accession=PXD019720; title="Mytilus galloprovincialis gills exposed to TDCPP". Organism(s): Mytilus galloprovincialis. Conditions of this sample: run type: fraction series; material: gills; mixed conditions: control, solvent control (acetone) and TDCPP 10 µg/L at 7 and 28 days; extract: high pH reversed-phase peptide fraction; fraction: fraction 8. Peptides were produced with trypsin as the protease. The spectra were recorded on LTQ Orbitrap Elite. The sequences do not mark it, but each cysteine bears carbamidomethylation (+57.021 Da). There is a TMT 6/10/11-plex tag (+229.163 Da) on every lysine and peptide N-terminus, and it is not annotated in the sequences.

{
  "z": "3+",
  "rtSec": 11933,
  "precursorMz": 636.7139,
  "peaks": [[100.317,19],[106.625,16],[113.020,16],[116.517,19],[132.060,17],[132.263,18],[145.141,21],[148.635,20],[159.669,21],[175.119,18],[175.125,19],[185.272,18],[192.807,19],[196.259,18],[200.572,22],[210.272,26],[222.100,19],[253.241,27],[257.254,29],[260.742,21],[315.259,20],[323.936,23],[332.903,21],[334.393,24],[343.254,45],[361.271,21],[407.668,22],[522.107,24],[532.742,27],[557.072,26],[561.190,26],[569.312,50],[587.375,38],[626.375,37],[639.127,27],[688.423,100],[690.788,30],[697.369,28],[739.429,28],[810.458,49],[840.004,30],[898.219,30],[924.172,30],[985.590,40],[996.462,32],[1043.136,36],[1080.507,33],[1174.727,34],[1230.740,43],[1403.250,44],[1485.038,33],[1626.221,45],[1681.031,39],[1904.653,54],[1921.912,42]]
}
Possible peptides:
#1 LPFTPISLLQGISHR (confidence 99%)
Calculated monoisotopic mass: 1907.1196 Da
Mass error: +0.2 ppm
Intensity explained: 24%
Cleavages seen: 8 of 14
From protein: Calcium load-activated calcium channel (MGAL_10B007166, A0A8B6GC52)
Organism: Mytilus galloprovincialis
Observed mass: 1907.120 Da
Residues whose order the peaks leave open: P2-F3, P5-S7, G11-H14
Peak annotations:
ion	m/z
y(1)	175.119
a(1)	315.259
b(1)	343.254
y(5)	569.312
b(3)	587.375
b(4)	688.423
y(6)	697.369
y(7)	810.458
b(7)	985.590